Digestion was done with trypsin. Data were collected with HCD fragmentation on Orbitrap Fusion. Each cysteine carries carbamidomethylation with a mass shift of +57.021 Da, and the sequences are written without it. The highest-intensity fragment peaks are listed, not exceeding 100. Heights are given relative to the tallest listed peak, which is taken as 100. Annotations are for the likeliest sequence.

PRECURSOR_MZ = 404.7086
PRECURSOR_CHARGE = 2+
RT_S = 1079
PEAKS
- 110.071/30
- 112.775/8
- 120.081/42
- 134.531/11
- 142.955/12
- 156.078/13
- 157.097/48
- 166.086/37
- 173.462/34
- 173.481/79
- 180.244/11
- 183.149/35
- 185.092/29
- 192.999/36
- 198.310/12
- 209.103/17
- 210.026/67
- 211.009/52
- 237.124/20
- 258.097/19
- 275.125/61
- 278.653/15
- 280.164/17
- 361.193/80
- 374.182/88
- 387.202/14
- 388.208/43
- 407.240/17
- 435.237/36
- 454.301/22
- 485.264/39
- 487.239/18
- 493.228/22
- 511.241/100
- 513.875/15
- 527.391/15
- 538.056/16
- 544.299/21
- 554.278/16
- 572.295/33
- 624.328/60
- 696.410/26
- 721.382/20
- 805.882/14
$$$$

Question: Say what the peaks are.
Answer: 166.086 = y(1) +F, 237.124 = y(2) +A, 374.182 = y(3) +H, 511.241 = y(4) +H, 624.328 = y(5) +I, 721.382 = y(6) +P, 361.193 = y(6)^2+, 185.092 = b(2) +SP, 435.237 = b(4) +IH, 572.295 = b(5) +H, 493.228 = y(4)-18, 280.164 = b(3)-18, 554.278 = b(5)-18, 157.097 = a(2), 407.240 = a(4), 544.299 = a(5), 209.103 = int. HA, 275.125 = int. HH, 388.208 = int. IHH, 485.264 = int. PIHH, 110.071 = H immonium, 120.081 = F immonium

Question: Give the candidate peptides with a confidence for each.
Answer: SPIHHAF, very high